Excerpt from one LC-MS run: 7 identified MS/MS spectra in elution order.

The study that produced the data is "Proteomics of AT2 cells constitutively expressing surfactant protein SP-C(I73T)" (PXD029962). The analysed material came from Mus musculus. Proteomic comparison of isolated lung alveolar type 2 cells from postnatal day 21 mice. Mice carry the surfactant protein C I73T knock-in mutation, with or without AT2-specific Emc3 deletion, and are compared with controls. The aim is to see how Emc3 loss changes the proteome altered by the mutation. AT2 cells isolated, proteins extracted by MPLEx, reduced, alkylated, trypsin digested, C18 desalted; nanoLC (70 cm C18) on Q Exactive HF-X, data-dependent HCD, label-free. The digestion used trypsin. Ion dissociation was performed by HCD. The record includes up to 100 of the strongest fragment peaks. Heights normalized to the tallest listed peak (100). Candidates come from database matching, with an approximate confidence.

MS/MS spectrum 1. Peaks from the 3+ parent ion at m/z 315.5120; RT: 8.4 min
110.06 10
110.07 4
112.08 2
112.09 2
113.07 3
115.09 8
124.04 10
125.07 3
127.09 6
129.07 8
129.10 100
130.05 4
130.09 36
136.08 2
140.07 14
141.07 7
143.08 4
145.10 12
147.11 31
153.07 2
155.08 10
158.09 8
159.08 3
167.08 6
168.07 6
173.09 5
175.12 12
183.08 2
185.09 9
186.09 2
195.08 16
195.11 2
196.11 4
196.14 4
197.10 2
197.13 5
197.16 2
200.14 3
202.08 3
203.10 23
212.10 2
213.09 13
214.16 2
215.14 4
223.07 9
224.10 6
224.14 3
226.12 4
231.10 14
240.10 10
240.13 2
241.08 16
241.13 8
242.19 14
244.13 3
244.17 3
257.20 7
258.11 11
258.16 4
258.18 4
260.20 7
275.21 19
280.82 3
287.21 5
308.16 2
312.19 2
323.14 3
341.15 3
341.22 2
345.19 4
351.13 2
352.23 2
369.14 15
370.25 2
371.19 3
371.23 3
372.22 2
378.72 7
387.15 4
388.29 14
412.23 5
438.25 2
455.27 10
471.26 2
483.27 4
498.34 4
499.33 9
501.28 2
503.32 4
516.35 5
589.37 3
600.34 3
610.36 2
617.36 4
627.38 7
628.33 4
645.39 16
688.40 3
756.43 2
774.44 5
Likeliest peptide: NAAANDKLK
Reliability: 99%
Residues the ladder does not order: N1-A2
Annotation:
147.11: y1
260.20: y2
388.29: y3
503.32: y4
617.36: y5
688.40: y6
186.09: b2
129.10: y1-H2O
130.09: y1-NH3
242.19: y2-H2O
600.34: y5-NH3
240.10: b3-NH3
158.09: a2

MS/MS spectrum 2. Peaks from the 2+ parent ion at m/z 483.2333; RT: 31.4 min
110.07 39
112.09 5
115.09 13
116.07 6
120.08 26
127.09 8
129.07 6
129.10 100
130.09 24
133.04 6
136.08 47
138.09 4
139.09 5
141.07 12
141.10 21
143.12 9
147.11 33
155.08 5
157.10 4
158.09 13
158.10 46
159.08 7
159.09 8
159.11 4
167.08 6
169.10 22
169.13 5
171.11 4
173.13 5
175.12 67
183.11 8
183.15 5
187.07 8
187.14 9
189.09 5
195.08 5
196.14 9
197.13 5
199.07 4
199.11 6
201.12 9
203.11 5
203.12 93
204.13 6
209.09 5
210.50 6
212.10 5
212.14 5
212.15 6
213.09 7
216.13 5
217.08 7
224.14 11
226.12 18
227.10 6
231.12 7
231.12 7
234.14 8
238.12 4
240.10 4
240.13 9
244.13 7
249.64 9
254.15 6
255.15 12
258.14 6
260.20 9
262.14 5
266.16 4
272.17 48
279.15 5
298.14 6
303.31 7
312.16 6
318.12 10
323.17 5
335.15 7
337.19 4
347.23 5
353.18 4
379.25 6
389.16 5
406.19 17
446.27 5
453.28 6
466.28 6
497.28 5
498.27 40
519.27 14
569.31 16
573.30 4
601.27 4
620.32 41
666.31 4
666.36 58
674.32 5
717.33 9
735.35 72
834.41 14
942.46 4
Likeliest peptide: MVDTLAC[Carbamidomethyl]R
Reliability: 99%
Residues the ladder does not order: none
Annotation:
175.12: y1
335.15: y2
406.19: y3
519.27: y4
620.32: y5
735.35: y6
834.41: y7
231.12: b2
158.09: y1-NH3
318.12: y2-NH3
389.16: y3-NH3
717.33: y6-H2O
203.12: a2
112.09: Imm-R-NH3
133.04: Imm-C(cam)

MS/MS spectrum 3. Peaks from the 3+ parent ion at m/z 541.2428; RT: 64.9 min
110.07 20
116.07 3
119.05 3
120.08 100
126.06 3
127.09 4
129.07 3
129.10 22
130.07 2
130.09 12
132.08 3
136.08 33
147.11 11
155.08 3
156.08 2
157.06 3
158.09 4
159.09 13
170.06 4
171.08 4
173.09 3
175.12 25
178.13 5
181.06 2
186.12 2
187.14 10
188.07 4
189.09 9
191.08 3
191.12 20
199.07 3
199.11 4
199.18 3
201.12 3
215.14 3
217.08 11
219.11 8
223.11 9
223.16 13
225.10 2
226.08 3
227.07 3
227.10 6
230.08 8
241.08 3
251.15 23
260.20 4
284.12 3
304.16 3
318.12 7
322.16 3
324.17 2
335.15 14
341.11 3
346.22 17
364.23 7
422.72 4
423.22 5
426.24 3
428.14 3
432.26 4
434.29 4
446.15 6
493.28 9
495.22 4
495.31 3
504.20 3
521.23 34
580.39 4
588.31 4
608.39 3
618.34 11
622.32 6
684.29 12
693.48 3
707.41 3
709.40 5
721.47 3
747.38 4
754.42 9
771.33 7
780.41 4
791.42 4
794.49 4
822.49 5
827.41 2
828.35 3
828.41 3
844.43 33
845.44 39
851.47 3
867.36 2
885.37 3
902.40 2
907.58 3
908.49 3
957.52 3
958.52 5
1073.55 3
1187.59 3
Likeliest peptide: HLLEEDGGSYWC[Carbamidomethyl]R
Reliability: 99%
Residues the ladder does not order: H1-L2
Annotation:
175.12: y1
335.15: y2
521.23: y3
684.29: y4
771.33: y5
828.35: y6
885.37: y7
251.15: b2
364.23: b3
493.28: b4
622.32: b5
158.09: y1-NH3
318.12: y2-NH3
504.20: y3-NH3
867.36: y7-H2O
346.22: b3-H2O
223.16: a2
230.08: internal-DGG
110.07: Imm-H
136.08: Imm-Y
159.09: Imm-W

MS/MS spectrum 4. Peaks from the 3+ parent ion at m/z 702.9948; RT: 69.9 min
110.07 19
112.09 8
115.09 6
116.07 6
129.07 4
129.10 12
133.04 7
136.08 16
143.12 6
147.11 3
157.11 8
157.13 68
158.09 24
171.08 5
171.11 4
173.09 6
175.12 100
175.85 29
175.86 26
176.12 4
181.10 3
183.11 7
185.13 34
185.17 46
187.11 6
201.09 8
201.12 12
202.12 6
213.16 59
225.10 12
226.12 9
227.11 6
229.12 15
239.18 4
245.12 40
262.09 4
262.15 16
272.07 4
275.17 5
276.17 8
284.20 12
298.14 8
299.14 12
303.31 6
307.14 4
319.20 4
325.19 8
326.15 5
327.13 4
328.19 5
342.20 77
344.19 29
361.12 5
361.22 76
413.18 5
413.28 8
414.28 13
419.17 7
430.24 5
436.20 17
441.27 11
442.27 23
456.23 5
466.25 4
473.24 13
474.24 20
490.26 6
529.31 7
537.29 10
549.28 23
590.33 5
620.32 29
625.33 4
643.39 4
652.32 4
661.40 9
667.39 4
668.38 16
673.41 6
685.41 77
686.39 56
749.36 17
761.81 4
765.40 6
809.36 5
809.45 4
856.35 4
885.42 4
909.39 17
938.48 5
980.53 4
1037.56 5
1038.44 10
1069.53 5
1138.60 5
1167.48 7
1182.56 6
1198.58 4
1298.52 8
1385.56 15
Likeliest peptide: AIVITSHSMEEC[Carbamidomethyl]EALC[Carbamidomethyl]TR
Reliability: 99%
Residues the ladder does not order: A1-I2, I4-S6
Annotation:
175.12: y1
276.17: y2
436.20: y3
549.28: y4
620.32: y5
749.36: y6
909.39: y7
1038.44: y8
1167.48: y9
1298.52: y10
1385.56: y11
761.81: y12++
185.13: b2
284.20: b3
809.45: b8
1069.53: b10
1198.58: b11
157.11: y1-H2O
158.09: y1-NH3
419.17: y3-NH3
157.13: a2
326.15: internal-TSH
361.12: internal-C[Carbamidomethyl]EA
413.18: internal-TSHS
110.07: Imm-H
112.09: Imm-R-NH3
133.04: Imm-C(cam)
Likely co-fragmented peptide: YYVTIIDAPGHR [z=2] - b2 327.13, y4 466.25, y5 537.29, y6 652.32, y7 765.40

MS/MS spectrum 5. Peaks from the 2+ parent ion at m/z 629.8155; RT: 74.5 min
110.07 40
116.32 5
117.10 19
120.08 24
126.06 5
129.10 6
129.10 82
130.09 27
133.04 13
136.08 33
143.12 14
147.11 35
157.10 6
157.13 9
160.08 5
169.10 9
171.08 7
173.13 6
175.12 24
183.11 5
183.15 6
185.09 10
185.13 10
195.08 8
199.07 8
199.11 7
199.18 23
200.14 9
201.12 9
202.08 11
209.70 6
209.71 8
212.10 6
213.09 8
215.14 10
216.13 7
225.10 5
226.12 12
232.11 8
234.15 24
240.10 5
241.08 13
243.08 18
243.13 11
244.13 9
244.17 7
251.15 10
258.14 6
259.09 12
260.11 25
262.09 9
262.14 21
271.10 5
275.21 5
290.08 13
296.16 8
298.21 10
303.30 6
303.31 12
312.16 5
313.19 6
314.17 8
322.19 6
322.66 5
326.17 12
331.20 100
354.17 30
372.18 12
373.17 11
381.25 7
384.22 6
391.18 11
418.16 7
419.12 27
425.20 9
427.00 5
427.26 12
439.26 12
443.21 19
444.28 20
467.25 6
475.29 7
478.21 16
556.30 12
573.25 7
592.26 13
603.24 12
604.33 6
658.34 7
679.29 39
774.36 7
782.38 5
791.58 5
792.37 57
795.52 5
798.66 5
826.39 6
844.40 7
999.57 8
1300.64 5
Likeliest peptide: [Gln->pyro-Glu]-QELILSNSEDK
Reliability: 99%
Residues the ladder does not order: Q1-E2
Annotation:
147.11: y1
262.14: y2
391.18: y3
478.21: y4
592.26: y5
679.29: y6
792.37: y7
241.08: b2
354.17: b3
467.25: b4
129.10: y1-H2O
130.09: y1-NH3
244.13: y2-H2O
373.17: y3-H2O
774.36: y7-H2O
213.09: a2
326.17: a3
439.26: a4
418.16: internal-SNSE
Likely co-fragmented peptide: KVDDDLGTIESLEEAKK [z=3] - y2 275.21, y4 475.29, b5 573.25, y5 604.33, b8 844.40

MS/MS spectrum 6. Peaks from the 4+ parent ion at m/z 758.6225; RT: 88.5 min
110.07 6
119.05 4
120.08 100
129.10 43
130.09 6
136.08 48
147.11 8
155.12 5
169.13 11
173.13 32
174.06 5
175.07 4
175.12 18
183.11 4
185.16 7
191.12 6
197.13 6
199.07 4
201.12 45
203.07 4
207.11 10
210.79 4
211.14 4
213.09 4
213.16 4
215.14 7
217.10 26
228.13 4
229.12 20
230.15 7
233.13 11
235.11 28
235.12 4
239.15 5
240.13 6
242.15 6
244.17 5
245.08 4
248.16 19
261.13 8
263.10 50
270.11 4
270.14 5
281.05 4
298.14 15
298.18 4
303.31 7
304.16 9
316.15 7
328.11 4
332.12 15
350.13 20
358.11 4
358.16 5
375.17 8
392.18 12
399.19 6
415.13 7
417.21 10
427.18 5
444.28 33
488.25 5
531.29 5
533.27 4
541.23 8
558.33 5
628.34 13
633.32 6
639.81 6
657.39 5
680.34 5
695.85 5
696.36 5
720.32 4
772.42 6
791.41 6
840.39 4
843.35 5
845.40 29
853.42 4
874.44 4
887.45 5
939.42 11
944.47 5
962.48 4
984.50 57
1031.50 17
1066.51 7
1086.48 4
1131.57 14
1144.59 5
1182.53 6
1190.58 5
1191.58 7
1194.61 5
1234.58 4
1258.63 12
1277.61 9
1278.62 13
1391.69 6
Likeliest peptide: FDSLEDSPEEREPLQKFPDDVNPVTK
Reliability: 90%
Residues the ladder does not order: F1-D2, L4-E10, R11-K16, P23-V24
Annotation:
147.11: y1
248.16: y2
444.28: y4
558.33: y5
657.39: y6
772.42: y7
887.45: y8
984.50: y9
1131.57: y10
628.34: y16+++
263.10: b2
350.13: b3
129.10: y1-H2O
130.09: y1-NH3
230.15: y2-H2O
332.12: b3-H2O
235.11: a2
298.14: internal-DSL-H2O
298.18: internal-PVT
316.15: internal-DSL
328.11: internal-PDD
358.16: internal-LED
427.18: internal-PDDV
488.25: internal-KFPD
541.23: internal-PDDVN
120.08: Imm-F

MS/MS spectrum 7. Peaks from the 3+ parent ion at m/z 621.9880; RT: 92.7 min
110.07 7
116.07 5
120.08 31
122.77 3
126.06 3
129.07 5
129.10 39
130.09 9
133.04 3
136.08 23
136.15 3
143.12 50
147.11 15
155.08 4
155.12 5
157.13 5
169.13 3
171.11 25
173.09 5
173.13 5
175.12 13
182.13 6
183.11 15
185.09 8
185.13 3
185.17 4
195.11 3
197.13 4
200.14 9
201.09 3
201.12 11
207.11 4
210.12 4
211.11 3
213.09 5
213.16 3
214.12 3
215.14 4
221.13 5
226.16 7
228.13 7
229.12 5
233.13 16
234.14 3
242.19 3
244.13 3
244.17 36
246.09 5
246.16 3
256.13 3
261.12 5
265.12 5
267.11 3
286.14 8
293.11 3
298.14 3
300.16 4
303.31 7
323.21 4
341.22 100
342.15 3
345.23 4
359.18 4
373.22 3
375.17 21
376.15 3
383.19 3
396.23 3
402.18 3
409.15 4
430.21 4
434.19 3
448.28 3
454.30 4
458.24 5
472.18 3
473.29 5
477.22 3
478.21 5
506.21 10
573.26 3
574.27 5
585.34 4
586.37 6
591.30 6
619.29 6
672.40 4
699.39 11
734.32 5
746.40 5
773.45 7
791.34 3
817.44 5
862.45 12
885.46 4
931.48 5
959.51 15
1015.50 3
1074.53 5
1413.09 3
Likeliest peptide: LNSVVGEYANAC[Carbamidomethyl]LQVAR
Reliability: 90%
Residues the ladder does not order: L1-N2, S3-A9
Annotation:
175.12: y1
246.16: y2
345.23: y3
473.29: y4
586.37: y5
746.40: y6
817.44: y7
931.48: y8
228.13: b2
210.12: b2-H2O
211.11: b2-NH3
298.14: b3-NH3
396.23: b4-H2O
200.14: a2
133.04: Imm-C(cam)
136.08: Imm-Y
Likely co-fragmented peptide: GLDPYNMLPPK [z=2] - y1 147.11, b2 171.11, y2 244.17, b3 286.14, y3 341.22, b4 383.19, y4 454.30, y5 585.34, y6 699.39, b7 791.34, y7 862.45, y8 959.51, y9 1074.53